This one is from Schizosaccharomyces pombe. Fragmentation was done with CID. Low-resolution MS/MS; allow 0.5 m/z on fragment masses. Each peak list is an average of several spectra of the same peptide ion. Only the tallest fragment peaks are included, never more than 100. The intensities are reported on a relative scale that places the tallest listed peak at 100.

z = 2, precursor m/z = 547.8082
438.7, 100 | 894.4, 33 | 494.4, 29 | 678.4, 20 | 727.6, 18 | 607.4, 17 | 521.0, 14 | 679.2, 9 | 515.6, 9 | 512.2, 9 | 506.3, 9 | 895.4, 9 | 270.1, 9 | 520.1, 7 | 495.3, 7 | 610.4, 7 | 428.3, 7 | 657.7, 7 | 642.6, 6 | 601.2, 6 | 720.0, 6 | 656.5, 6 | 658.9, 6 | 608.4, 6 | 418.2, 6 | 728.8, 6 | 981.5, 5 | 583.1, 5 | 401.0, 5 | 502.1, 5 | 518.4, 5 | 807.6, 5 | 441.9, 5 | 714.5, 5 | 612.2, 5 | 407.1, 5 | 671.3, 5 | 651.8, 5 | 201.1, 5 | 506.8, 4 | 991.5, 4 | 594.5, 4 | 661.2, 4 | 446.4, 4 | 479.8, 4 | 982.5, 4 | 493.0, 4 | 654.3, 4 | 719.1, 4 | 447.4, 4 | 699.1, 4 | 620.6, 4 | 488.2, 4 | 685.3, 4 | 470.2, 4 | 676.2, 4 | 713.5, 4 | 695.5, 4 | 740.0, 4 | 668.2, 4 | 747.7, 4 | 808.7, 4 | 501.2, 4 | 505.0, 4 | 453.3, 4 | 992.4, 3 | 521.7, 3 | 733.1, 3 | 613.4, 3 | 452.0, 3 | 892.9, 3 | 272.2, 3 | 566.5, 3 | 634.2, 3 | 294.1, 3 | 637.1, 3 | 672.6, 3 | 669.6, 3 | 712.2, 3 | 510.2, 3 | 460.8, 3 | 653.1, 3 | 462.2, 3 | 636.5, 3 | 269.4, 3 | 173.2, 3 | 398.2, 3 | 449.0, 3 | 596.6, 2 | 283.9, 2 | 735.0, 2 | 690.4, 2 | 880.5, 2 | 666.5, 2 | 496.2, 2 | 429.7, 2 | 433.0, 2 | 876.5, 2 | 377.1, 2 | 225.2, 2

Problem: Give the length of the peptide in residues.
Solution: Its length is 10 residues.

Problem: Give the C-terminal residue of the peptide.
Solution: Lysine, K.

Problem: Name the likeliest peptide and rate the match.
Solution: LSSEALSIFK
Estimated confidence: 99%

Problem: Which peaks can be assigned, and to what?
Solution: 173.2 is a2, 201.1 is b2, 270.1 is b3-H2O, 294.1 is y2, 438.7 is y8-H2O²⁺, 470.2 is b5-H2O, 488.2 is b5, 494.4 is y4, 495.3 is y4 13C, 607.4 is y5, 608.4 is y5 13C, 678.4 is y6, 876.5 is y8-H2O, 894.4 is y8, 895.4 is y8 13C, 981.5 is y9, 982.5 is y9 13C

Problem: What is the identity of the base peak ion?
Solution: Ion y8-H2O²⁺ is the peak at m/z 438.7: the last 8 residues (SEALSIFK), charge 2+ after loss of water.

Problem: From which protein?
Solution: Uncharacterized protein CC285.14 (SPCC285.14, O74501), residues 458 to 467.

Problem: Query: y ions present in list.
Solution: y2, y4, y5, y6, y8 and y9.